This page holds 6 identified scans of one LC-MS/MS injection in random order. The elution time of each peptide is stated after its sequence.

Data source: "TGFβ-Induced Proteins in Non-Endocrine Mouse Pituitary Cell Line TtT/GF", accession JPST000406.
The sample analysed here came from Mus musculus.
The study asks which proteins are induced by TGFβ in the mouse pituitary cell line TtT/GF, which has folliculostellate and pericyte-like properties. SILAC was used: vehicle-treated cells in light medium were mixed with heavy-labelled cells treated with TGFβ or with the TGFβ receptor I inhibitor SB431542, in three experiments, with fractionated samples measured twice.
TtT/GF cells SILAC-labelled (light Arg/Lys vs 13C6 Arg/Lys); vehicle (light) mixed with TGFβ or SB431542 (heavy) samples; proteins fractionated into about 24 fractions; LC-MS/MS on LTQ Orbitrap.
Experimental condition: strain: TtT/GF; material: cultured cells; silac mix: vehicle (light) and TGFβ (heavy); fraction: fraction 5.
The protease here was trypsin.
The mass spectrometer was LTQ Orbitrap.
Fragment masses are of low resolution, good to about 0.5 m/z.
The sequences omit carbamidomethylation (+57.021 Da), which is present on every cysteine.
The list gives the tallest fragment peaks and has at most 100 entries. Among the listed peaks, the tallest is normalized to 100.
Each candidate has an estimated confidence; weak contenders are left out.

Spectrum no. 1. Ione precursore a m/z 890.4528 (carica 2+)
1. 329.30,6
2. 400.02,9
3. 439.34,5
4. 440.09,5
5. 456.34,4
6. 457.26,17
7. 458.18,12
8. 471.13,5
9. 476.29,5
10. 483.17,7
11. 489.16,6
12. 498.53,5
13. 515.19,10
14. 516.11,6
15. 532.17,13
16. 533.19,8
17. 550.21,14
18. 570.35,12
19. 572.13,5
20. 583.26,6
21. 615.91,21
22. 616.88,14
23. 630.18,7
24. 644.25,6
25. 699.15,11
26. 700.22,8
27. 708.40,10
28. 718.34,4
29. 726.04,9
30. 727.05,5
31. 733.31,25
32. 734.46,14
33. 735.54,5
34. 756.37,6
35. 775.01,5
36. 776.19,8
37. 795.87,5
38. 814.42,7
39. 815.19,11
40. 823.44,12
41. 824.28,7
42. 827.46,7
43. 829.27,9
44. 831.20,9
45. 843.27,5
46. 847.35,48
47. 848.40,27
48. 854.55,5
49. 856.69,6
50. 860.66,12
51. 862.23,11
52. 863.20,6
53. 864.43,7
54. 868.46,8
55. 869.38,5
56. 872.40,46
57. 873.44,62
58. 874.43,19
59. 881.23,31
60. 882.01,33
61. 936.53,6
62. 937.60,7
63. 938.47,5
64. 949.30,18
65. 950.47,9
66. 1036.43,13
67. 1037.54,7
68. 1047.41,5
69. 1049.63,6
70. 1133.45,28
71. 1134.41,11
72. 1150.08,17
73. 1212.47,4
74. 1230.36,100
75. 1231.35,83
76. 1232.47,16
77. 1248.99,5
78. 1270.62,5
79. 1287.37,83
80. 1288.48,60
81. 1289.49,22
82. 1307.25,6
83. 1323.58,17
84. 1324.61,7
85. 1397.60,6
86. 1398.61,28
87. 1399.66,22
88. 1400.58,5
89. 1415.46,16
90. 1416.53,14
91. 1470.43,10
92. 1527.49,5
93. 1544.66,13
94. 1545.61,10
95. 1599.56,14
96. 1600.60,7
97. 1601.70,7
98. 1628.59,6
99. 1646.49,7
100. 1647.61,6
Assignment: K[+6.0201]TEQGPPSSEYIFER[+6.0201], probability 0.99
Matched peaks: 1230.36: y10, 1287.37: y11, 1231.35: y10 M+1, 1288.48: y11 M+1, 881.23: precursor-H2O++, 1133.45: y9, 1398.61: y12-NH3, 733.31: y5, 1399.66: y12-NH3 M+1, 615.91: y10++, 949.30: y7, 457.26: y3, 1323.58: b12, 1415.46: y12, 1599.56: b14, 550.21: b5, 1416.53: y12 M+1, 734.46: y5 M+1, 1544.66: y13, 532.17: b5-H2O, 1036.43: y8, 570.35: y4, 823.44: y14++, 1134.41: y9 M+1, 862.23: y6, 708.40: y12++, 1545.61: y13 M+1, 1470.43: b13, 950.47: y7 M+1, 831.20: b8, 1600.60: b14 M+1, 1037.54: y8 M+1, 1324.61: b12 M+1, 630.18: b6-NH3, 644.25: y11++, 1397.60: y12-H2O, 863.20: y6 M+1, 1628.59: y14-NH3, 476.29: b4-NH3, 1047.41: b10, 1270.62: y11-NH3, 440.09: y3-NH3, 1527.49: y13-NH3, 1212.47: y10-H2O
tR = 48.8 min

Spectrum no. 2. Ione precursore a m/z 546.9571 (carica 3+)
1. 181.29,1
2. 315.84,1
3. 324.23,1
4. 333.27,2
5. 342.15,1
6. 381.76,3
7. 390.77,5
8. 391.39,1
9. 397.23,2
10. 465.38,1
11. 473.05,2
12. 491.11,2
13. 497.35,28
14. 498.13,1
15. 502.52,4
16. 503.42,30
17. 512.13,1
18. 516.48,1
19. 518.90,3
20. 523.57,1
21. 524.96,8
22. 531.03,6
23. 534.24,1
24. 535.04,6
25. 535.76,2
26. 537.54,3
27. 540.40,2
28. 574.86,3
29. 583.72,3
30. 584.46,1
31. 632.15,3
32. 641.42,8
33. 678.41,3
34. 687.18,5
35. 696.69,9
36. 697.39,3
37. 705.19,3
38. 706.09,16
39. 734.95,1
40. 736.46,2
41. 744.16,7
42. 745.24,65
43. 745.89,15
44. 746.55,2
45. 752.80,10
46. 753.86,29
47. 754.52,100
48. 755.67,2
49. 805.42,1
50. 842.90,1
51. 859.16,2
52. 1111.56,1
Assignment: MPEDGLSEDK[+6.0201]K[+6.0201]PFK[+6.0201], probability 0.99
Matched peaks: 754.52: y13++, 503.42: y13+++, 497.35: y13-H2O+++, 706.09: y12++, 745.89: y13-NH3++ or y13-H2O++, 696.69: y12-H2O++, 641.42: y11++, 744.16: b13++, 390.77: y6++, 583.72: y10++, 574.86: y10-H2O++, 473.05: b4
tR = 40.0 min

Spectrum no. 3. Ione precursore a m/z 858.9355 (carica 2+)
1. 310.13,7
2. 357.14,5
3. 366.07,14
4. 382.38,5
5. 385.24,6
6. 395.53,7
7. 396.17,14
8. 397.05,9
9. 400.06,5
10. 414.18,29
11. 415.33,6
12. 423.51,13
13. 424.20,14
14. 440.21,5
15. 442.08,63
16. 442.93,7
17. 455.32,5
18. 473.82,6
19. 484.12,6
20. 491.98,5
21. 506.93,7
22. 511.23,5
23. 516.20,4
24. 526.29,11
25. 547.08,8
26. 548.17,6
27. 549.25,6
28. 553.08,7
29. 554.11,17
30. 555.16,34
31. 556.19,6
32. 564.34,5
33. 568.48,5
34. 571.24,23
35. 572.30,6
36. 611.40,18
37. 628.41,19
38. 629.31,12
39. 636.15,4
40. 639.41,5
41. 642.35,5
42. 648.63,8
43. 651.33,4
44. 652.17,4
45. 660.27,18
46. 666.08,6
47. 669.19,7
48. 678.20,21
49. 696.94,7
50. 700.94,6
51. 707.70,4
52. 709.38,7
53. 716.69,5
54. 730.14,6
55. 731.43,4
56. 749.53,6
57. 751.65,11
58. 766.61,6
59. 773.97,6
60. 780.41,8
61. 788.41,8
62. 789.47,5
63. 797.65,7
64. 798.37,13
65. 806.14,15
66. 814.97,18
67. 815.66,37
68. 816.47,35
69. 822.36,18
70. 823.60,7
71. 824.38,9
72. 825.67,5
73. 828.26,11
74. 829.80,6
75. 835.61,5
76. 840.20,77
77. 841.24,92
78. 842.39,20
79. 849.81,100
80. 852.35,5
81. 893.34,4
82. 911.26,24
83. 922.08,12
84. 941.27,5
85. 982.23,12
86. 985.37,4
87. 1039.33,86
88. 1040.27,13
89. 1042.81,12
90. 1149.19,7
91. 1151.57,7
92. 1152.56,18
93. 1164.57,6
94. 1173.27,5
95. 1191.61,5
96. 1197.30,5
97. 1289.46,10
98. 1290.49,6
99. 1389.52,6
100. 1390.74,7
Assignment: EAVQHLGASANLSEER[+6.0201], probability 0.99
Matched peaks: 849.81: precursor-H2O++, 1039.33: y10, 911.26: y8, 678.20: b6, 1152.56: y11, 660.27: b6-H2O, 1040.27: y10 M+1, 982.23: y9, 526.29: y4, 1289.46: y12, 824.38: y7, 547.08: b5-H2O, 310.13: y2, 1290.49: y12 M+1, 1389.52: b14-H2O, 400.06: a4
tR = 41.0 min

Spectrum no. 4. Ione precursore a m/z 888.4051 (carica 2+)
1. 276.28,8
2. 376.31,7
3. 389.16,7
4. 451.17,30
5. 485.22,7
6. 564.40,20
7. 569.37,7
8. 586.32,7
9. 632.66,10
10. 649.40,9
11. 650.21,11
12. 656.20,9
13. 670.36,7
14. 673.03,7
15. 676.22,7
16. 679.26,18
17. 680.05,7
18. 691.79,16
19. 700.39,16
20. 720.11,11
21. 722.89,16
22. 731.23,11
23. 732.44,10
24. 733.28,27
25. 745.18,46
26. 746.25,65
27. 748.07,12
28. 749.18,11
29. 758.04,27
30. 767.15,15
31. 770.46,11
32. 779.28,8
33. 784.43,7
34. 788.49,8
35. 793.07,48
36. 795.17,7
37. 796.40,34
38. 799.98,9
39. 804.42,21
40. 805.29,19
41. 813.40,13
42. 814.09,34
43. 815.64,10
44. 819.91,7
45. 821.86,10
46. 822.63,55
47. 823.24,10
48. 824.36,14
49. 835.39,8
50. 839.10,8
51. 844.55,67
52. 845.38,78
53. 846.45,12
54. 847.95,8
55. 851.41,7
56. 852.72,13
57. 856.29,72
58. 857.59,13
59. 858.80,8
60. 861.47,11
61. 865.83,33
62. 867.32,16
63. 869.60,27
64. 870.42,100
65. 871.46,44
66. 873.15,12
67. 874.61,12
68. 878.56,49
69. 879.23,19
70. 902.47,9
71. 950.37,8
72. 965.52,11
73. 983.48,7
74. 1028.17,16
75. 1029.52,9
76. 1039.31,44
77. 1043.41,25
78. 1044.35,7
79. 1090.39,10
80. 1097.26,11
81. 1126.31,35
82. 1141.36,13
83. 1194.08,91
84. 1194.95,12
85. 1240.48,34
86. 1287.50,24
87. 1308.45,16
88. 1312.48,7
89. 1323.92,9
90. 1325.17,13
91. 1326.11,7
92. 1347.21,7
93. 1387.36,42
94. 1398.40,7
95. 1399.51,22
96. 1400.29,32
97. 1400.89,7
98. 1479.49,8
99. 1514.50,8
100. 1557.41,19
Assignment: MEDNEEDR[+6.0201]AQTGVNR[+6.0201], probability 0.95
Matched peaks: 451.17: y4, 879.23: precursor-H2O++, 1308.45: b11-NH3, 748.07: b6, 720.11: a6, 731.23: b6-NH3, 1400.89: y12
tR = 82.9 min

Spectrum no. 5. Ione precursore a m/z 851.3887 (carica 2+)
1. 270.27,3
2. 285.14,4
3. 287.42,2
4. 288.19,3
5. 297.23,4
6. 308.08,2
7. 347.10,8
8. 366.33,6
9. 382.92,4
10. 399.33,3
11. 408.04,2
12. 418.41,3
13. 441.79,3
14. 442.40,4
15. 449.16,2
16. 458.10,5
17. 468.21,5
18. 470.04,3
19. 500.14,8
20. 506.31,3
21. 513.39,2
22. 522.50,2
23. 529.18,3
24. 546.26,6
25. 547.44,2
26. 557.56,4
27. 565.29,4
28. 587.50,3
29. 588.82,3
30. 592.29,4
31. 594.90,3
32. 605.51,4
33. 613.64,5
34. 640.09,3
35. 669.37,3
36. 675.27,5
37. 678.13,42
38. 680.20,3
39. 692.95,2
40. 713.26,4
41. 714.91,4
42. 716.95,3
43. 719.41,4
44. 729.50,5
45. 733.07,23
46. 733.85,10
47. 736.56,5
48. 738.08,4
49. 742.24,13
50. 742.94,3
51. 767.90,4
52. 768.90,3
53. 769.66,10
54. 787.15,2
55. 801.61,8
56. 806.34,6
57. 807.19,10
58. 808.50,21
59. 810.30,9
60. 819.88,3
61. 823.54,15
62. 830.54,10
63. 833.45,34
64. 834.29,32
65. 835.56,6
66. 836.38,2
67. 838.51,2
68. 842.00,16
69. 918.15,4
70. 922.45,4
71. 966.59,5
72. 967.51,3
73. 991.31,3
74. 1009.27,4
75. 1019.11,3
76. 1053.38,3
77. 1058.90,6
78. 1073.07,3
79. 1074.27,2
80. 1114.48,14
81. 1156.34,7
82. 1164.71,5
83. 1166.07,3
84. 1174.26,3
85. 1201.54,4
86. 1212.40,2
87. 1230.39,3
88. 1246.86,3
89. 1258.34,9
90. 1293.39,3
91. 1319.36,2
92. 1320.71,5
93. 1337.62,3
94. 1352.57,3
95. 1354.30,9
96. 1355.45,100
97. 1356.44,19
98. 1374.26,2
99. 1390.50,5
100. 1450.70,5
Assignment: FAQPGSFEYEYAMR[+6.0201], probability 0.99
Matched peaks: 1355.45: y11, 678.13: y11++, 1356.44: y11 M+1, 842.00: precursor-H2O++, 1114.48: y8, 742.24: y12++, 1258.34: y10, 347.10: b3, 1156.34: b10, 546.26: y4, 1390.50: b12, 675.27: y5, 1201.54: y9, 1009.27: b9-H2O, 529.18: y4-NH3, 547.44: y4 M+1, 1319.36: b11
tR = 68.5 min

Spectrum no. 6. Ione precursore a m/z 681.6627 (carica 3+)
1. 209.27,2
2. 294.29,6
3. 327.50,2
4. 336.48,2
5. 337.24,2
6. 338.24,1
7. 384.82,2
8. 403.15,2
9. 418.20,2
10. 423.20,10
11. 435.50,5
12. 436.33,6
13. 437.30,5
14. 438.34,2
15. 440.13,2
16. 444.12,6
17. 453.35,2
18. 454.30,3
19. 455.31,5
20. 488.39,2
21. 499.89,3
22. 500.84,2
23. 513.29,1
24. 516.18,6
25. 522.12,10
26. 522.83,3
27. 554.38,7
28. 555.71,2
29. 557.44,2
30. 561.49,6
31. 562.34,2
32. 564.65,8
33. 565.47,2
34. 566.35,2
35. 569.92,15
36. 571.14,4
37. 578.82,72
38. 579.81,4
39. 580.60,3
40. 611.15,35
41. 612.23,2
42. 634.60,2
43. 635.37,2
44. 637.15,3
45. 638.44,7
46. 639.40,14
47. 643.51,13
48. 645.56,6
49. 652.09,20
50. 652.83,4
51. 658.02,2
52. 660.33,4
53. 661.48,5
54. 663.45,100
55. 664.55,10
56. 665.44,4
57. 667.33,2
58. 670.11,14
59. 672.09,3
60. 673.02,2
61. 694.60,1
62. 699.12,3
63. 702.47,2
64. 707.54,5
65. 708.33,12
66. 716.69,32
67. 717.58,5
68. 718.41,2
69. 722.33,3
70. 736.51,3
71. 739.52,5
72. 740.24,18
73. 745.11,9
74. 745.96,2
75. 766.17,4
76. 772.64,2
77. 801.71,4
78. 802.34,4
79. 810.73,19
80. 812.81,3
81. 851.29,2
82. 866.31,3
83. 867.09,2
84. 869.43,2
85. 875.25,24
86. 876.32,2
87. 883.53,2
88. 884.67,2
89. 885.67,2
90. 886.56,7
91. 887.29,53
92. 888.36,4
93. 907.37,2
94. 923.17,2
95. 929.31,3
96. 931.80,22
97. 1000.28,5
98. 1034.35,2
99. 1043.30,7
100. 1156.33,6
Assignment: NHQSVAEYNIFEGMELR[+6.0201], probability 0.99
Matched peaks: 578.82: b10++, 887.29: y7, 611.15: y5, 716.69: b12++, 875.25: b15++, 931.80: b16++, 652.09: b11++, 810.73: b14++, 740.24: y6, 569.92: b10-H2O++, 639.40: y10++, 643.51: y16+++ or b11-H2O++, 423.20: y3, 522.12: b9++, 745.11: b13++, 1043.30: b9, 444.12: y7++, 1156.33: b10, 766.17: b7, 888.36: y7 M+1, 637.15: b6, 929.31: b8, 722.33: y6-H2O, 612.23: y5 M+1
tR = 78.7 min